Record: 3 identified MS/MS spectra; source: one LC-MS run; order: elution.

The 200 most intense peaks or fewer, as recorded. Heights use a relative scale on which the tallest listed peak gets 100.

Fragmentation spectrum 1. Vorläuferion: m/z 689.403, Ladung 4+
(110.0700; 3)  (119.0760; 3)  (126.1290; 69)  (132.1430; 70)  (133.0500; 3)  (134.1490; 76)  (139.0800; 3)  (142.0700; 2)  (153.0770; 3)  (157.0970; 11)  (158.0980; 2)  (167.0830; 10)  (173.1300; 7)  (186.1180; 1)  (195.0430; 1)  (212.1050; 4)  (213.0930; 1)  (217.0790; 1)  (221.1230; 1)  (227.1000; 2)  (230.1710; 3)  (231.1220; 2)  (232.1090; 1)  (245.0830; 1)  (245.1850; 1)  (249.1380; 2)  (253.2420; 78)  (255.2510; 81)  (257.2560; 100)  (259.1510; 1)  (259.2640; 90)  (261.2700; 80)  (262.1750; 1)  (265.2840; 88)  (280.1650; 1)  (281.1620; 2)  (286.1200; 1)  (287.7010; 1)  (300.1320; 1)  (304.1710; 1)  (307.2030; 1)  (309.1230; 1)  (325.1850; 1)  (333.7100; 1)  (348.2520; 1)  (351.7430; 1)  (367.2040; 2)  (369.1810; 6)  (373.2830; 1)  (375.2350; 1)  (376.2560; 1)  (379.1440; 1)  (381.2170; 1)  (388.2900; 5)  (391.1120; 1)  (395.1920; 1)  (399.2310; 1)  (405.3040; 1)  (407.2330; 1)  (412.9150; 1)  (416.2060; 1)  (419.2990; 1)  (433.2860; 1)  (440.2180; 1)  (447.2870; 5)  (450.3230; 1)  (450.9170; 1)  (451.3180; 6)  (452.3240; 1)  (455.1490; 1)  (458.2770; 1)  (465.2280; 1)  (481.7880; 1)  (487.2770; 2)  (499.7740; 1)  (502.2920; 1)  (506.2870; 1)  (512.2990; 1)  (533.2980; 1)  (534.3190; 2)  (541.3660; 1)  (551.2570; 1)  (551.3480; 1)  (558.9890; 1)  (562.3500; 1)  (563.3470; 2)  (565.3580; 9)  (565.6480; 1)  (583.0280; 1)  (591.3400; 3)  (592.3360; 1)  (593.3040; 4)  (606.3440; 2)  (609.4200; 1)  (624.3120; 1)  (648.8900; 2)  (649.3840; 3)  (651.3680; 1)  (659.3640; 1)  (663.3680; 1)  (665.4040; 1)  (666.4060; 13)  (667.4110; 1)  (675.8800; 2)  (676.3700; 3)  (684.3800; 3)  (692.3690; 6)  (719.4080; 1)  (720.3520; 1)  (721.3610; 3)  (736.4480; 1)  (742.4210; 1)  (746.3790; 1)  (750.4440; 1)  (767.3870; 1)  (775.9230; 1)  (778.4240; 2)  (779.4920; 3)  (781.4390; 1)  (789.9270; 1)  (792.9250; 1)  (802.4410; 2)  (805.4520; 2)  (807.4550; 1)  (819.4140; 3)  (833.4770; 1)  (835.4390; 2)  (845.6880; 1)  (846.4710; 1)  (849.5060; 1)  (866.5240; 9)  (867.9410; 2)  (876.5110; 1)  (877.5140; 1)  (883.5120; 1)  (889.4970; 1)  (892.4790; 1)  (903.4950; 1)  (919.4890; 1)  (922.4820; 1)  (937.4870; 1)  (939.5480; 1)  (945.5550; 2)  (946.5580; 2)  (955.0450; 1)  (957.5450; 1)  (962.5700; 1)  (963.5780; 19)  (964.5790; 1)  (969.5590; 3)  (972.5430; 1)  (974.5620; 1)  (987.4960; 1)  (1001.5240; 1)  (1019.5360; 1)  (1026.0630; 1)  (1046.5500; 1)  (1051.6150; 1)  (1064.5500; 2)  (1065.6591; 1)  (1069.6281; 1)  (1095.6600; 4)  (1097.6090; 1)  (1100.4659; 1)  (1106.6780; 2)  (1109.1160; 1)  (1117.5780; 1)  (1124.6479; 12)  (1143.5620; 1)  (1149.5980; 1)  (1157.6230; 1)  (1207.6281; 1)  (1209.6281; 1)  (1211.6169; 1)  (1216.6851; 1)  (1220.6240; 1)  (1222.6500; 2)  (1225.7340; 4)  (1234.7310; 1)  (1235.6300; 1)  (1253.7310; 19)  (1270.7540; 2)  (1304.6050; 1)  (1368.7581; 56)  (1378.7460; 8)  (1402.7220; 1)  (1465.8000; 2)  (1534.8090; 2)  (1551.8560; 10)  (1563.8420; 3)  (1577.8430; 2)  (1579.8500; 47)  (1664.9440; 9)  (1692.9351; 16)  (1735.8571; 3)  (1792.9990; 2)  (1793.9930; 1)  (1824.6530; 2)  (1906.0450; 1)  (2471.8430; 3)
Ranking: {"[TMTpro]-AASGTK[TMTpro]EDPNLVPSITNK[TMTpro]": "99%"}
Monoisotopic mass: 2753.5745 Da | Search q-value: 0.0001
Annotation: reporter ion 134.1490; reporter ion 132.1430; reporter ion 126.1290; b8 1368.7581; b10 1579.8500; b7 1253.7310; y6 963.5780; b11 1692.9351; y3 666.4060; a10 1551.8560; a11 1664.9440; y2 565.3580; y5 866.5240; y1 451.3180; b2 447.2870; a7 1225.7340; b4 591.3400; b8-NH3++ 676.3700; y3-NH3 649.3840; y4 779.4920; b3 534.3190; b6-H2O 1106.6780; b9 1465.8000; a4 563.3470; b8-H2O++ 675.8800; int. TK[TMTpro]ED 778.4240; y3 iso1 667.4110; y6 iso1 964.5790; int. PNL 325.1850; y11-H2O++ 742.4210; y3++ 333.7100; a1 348.2520; y1 iso1 452.3240

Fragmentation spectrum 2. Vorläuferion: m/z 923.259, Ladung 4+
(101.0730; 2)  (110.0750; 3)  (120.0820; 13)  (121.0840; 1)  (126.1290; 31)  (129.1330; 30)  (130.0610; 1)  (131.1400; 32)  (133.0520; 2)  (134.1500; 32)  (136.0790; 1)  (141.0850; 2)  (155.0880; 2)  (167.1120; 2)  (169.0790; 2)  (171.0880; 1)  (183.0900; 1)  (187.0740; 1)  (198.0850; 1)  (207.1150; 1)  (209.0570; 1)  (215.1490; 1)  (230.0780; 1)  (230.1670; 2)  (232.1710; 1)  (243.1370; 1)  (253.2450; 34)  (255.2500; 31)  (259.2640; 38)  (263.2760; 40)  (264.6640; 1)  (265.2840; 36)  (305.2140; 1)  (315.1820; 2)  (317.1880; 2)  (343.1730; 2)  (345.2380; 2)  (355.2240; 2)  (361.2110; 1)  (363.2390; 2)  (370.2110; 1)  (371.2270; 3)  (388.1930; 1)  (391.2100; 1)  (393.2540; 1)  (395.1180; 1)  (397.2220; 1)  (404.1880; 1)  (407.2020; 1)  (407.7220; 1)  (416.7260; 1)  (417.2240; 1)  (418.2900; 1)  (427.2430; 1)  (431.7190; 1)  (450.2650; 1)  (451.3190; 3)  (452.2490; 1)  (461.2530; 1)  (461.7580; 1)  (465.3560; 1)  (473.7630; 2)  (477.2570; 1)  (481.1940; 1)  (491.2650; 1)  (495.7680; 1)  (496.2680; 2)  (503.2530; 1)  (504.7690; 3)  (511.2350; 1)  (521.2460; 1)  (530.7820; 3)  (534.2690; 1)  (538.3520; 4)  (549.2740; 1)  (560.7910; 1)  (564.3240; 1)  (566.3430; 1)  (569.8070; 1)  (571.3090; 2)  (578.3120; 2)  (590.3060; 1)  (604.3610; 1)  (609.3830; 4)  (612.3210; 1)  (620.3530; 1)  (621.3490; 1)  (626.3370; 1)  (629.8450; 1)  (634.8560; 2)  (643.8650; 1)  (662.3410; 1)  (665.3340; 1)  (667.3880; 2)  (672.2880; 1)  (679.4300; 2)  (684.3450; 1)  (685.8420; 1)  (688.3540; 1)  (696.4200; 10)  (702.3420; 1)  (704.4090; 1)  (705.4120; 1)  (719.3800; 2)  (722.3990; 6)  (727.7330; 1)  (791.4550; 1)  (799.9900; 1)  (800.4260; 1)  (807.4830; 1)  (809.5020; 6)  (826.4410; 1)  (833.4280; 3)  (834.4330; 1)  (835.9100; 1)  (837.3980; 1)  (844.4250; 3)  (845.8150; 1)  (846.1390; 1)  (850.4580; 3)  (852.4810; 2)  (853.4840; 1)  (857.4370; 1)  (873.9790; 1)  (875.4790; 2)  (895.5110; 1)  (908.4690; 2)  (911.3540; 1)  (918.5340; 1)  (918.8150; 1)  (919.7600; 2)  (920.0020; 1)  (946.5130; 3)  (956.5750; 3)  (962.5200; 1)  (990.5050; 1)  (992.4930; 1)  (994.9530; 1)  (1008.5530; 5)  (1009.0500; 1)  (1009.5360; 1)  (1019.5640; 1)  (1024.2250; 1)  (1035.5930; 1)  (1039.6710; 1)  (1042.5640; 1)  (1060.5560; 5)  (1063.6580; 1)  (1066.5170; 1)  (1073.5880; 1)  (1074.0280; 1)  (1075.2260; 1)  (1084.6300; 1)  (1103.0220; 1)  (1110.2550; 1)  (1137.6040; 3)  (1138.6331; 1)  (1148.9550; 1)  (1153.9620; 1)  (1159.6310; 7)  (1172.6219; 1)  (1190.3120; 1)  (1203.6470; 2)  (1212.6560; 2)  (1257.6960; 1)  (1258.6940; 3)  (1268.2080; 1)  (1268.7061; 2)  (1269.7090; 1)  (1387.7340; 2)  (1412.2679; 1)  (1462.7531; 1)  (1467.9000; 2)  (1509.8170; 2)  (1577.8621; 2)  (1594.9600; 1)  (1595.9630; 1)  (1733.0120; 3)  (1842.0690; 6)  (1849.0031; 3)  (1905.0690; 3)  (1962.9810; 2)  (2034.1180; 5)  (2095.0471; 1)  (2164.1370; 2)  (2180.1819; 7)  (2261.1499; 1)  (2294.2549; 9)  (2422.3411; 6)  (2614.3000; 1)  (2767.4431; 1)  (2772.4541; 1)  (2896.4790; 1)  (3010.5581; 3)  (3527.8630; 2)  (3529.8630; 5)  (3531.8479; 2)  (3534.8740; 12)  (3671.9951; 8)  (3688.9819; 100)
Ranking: {"[TMTpro]-GTTGTQASFLQLFEGDHQK[TMTpro]VEQLDK[TMTpro]": "90%"}
Monoisotopic mass: 3688.9882 Da | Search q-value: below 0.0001
Annotation: reporter ion 134.1500; reporter ion 131.1400; reporter ion 126.1290; reporter ion 129.1330; Imm-F 120.0820; y14 2294.2549; b5 722.3990; y15 2422.3411; y12-H2O++ 1008.5530; y12 2034.1180; y9 1733.0120; y11 1905.0690; b9-H2O 1137.6040; y1 451.3190; b6-NH3 833.4280; b6 850.4580; b12 1509.8170; y7 1467.9000; y3 679.4300; y16++ iso1 1268.7061; y13-NH3 2164.1370; y2 566.3430; b4 621.3490; y13+++ 727.7330; b20+++ 918.8150; y16++ 1268.2080; Imm-F iso1 121.0840; y16+++ 845.8150; b17 2095.0471; y8 1595.9630; y5-H2O 918.5340; b8-H2O 990.5050; b3 564.3240; y6 1035.5930; b6-NH3 iso1 834.4330; cleaved tag 305.2140; y14-H2O++ 1138.6331; y24+++ 1110.2550; y4 807.4830; y12-H2O++ iso1 1009.0500; y19-NH3++ 1412.2679

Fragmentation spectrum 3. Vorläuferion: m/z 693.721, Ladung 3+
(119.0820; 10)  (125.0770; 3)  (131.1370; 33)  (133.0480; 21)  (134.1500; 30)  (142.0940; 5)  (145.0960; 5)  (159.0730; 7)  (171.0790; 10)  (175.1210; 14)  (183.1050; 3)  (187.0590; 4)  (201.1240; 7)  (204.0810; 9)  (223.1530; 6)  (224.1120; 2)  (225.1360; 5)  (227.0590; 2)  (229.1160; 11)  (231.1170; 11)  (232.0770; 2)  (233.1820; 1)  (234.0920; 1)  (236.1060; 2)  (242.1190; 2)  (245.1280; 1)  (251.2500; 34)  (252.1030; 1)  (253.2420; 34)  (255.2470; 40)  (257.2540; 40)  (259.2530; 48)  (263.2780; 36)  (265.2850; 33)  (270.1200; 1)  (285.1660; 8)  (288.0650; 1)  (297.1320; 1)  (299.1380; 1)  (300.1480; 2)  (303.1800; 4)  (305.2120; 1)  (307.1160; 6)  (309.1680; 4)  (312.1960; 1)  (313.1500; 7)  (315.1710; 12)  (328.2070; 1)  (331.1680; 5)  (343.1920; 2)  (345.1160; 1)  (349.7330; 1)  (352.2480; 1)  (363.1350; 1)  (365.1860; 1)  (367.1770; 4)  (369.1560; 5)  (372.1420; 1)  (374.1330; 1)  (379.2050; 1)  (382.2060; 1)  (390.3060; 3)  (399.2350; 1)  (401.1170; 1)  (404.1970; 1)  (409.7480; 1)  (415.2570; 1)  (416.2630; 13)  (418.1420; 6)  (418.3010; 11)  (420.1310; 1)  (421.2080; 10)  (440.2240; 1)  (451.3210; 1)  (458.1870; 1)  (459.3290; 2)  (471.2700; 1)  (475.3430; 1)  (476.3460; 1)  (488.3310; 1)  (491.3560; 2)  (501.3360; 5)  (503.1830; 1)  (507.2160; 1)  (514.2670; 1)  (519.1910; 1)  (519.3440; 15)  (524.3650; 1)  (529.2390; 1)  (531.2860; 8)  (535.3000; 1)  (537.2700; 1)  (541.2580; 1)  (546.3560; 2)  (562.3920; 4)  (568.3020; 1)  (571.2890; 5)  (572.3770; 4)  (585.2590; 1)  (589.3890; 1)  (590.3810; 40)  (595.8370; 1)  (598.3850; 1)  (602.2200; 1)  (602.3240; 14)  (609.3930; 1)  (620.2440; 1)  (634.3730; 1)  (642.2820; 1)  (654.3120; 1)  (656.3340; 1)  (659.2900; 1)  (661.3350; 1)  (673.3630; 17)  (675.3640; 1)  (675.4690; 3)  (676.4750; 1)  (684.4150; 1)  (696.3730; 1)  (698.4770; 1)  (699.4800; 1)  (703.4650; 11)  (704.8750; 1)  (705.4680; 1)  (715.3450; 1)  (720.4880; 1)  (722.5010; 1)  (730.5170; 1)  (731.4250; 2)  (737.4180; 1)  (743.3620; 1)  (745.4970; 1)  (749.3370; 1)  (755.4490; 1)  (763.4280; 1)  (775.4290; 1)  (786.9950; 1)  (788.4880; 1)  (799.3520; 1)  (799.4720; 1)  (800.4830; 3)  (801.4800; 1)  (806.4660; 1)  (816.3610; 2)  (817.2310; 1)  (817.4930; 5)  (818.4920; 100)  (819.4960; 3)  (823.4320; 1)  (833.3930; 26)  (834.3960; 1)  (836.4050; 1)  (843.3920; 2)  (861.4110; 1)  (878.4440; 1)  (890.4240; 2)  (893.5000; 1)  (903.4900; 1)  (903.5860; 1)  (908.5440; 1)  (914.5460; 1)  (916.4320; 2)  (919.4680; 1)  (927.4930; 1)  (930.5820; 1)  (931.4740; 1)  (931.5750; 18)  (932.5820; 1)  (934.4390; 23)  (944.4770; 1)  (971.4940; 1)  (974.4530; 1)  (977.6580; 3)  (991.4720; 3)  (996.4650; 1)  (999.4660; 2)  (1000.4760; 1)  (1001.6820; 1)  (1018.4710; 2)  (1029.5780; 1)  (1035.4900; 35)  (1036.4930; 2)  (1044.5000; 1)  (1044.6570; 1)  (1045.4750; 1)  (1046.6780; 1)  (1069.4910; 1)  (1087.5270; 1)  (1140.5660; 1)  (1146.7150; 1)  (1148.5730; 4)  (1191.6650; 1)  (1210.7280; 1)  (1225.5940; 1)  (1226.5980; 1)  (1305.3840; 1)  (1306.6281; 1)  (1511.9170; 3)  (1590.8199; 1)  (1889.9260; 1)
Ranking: {"[TMTpro]-LTAIDILTTC[Carbamidomethyl]AADIQR": "99%"}
Monoisotopic mass: 2078.1366 Da | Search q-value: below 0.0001
Annotation: b5 818.4920; b3 590.3810; y9 1035.4900; reporter ion 131.1370; reporter ion 134.1500; y7 833.3930; y8 934.4390; b6 931.5750; y6 673.3630; b2 519.3440; y5 602.3240; y1 175.1210; y3 416.2630; b4 703.4650; int. ID 229.1160; b1 418.3010; int. C[Carbamidomethyl]A-CO 204.0810; y4 531.2860; y2-H2O 285.1660; int. ID-CO 201.1240; int. C[Carbamidomethyl]AAD 418.1420; b2-H2O 501.3360; a3 562.3920; y10 1148.5730; b3-H2O 572.3770; y2 303.1800; a4 675.4690; a1 390.3060; b5 iso1 819.4960; b5-H2O 800.4830; y7-NH3 816.3610; y8-H2O 916.4320; y9 iso1 1036.4930; int. C[Carbamidomethyl]A 232.0770; y9-NH3 1018.4710; a2 491.3560; a6 903.5860; y4-NH3 514.2670; b6 iso1 932.5820; y3-NH3 399.2350; y6-NH3 656.3340; b7 1044.6570; cleaved tag 305.2120; a4 iso1 676.4750; b5-H2O iso1 801.4800; y7 iso1 834.3960; int. TTC[Carbamidomethyl] 363.1350

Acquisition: This sample is of Cricetulus griseus origin. For digestion, trypsin was used. Instrument for these spectra: timsTOF Pro.